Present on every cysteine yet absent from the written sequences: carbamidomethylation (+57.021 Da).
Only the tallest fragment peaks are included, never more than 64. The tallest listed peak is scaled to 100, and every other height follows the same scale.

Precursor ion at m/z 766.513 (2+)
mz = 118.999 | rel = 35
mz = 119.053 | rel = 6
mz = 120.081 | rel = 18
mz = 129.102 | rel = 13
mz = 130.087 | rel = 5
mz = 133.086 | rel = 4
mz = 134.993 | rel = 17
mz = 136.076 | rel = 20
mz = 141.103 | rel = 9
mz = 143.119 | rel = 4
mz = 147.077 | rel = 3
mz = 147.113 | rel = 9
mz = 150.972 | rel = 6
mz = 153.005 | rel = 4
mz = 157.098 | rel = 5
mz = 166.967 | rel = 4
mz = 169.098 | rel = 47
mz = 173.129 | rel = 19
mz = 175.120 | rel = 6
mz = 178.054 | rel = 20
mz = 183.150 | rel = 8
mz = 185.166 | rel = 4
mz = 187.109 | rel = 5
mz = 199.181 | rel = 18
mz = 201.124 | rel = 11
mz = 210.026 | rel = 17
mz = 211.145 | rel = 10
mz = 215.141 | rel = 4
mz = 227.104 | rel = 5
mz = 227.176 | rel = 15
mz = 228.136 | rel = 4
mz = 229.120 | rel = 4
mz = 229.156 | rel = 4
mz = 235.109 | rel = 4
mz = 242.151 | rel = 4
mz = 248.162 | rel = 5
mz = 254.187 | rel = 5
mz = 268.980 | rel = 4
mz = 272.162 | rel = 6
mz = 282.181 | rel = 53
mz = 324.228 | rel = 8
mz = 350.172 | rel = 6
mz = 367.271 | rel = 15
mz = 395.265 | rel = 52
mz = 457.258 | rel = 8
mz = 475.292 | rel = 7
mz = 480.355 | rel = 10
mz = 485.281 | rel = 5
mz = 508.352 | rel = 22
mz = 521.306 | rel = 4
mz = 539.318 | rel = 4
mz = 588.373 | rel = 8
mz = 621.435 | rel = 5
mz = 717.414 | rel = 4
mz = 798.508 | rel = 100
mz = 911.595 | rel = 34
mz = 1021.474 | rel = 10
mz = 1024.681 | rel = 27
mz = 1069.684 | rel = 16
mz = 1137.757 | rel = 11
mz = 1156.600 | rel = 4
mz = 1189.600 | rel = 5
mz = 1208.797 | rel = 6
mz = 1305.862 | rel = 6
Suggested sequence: ILPAILLPIINTLK
Match confidence: secure, 99%
Modifications: none; Calculated monoisotopic mass: 1531.0113 Da; Explained intensity: 62%; Protein's organism: Saccharomyces cerevisiae; Observed mass: 1531.011 Da; Order taken from the database: P8-I9, N11-L13
Assignments: 129.10: y1-H2O, 130.09: y1-NH3, 141.10: PA-CO internal, 147.11: y1, 169.10: PA internal, 183.15: LP-CO internal, 199.18: a2, 211.15: LP internal, 215.14: TL internal, 227.18: b2, 228.14: IN internal, 282.18: LPA internal, 324.23: b3, 367.27: a4, 395.27: b4, 475.29: y4, 480.36: a5, 508.35: b5, 539.32: PIINT internal, 588.37: y5, 621.44: b6, 798.51: y7, 911.60: y8, 1024.68: y9, 1137.76: y10, 1208.80: y11, 1305.86: y12

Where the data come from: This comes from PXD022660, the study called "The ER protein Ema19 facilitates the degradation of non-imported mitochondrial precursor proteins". Species listed for the study: Chlamydomonas reinhardtii and Saccharomyces cerevisiae. Cleaved with trypsin. Spectra from Q Exactive HF. Processing: isotope clusters collapsed and converted to charge 1; other peaks left as measured.